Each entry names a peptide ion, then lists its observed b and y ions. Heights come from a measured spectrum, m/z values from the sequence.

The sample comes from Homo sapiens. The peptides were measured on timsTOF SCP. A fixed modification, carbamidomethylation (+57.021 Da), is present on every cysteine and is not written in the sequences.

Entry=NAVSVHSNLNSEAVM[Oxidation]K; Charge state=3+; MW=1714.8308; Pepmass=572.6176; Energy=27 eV
Peak|M/Z|Intensity %|annotation
1|285.156|29|b3+
2|294.148|24|y2+
3|372.188|27|b4+
4|393.217|23|y3+
5|405.199|35|b8++
6|454.231|21|y8++
7|464.254|7|y4+
8|593.296|38|y5+
9|608.315|15|b6+
10|623.298|41|y11++
11|626.799|17|b12++
12|662.318|28|b13++
13|672.832|26|y12++
14|680.328|30|y6+
15|716.348|42|y13++
16|765.883|100|y14++
17|794.371|35|y7+
18|801.401|32|y15++
19|809.390|21|b8+
20|922.474|20|b9+
21|1021.498|17|y9+
22|1245.589|23|y11+

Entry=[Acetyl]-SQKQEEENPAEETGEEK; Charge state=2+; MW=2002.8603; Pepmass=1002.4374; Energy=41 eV
Peak|M/Z|Intensity %|annotation
1|462.219|62|y4+
2|514.262|100|b4+
3|563.267|71|y5+
4|643.305|43|b5+
5|692.310|46|y6+
6|821.352|91|y7+
7|989.442|56|y9+

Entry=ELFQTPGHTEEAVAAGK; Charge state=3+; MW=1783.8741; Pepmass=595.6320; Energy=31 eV
Peak|M/Z|Intensity %|annotation
1|243.134|21|b2+
2|275.171|15|y3+
3|346.208|22|y4+
4|390.202|13|b3+
5|445.277|14|y5+
6|506.757|23|y10++
7|516.314|16|y6+
8|518.261|29|b4+
9|535.267|34|y11++
10|583.794|83|y12++
11|619.309|26|b5+
12|634.318|100|y13++
13|645.357|17|y7+
14|670.810|29|b12++
15|698.347|16|y14++
16|755.862|25|b14++
17|771.881|20|y15++
18|773.383|22|b7+
19|774.399|30|y8+
20|828.423|16|y16++
21|875.447|21|y9+
22|1012.506|5|y10+
23|1069.527|18|y11+
24|1166.580|22|y12+

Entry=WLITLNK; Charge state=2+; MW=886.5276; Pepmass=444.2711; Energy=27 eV
Peak|M/Z|Intensity %|annotation
1|261.156|58|y2+
2|300.171|71|b2+
3|374.240|55|y3+
4|413.255|62|b3+
5|475.287|56|y4+
6|514.302|38|b4+
7|588.372|100|y5+
8|701.456|23|y6+

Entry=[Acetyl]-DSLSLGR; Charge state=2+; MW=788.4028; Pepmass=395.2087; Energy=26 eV
Peak|M/Z|Intensity %|annotation
1|245.077|14|b2+
2|345.224|22|y3+
3|358.161|29|b3+
4|432.257|83|y4+
5|445.193|38|b4+
6|545.341|100|y5+
7|632.373|27|y6+

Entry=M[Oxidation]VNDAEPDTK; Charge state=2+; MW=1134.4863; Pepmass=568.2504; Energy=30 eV
Peak|M/Z|Intensity %|annotation
1|248.160|26|y2+
2|361.154|70|b3+
3|460.240|47|y4+
4|589.283|97|y5+
5|660.320|82|y6+
6|676.261|58|b6+
7|775.347|69|y7+
8|889.390|100|y8+

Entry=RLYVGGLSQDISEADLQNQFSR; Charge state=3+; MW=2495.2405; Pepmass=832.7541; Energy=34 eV
Peak|M/Z|Intensity %|annotation
1|262.151|25|y2+
2|270.192|38|b2+
3|380.229|33|b7++
4|390.193|37|y6++
5|409.219|45|y3+
6|433.256|27|b3+
7|446.735|39|y7++
8|487.775|53|b9++
9|504.249|8|y8++
10|532.324|31|b4+
11|537.278|27|y4+
12|539.767|30|y9++
13|545.288|100|b10++
14|589.346|30|b5+
15|601.830|41|b11++
16|604.289|47|y10++
17|645.346|38|b12++
18|646.367|27|b6+
19|647.805|47|y11++
20|651.321|53|y5+
21|709.867|16|b13++
22|745.386|49|b14++
23|759.451|32|b7+
24|779.379|36|y6+
25|802.899|34|b15++
26|846.483|30|b8+
27|892.464|38|y7+
28|974.542|19|b9+
29|1007.490|21|y8+
30|1078.528|31|y9+
31|1089.569|8|b10+
32|1118.056|3|b20++
33|1202.653|23|b11+
34|1207.570|17|y10+
35|1294.602|12|y11+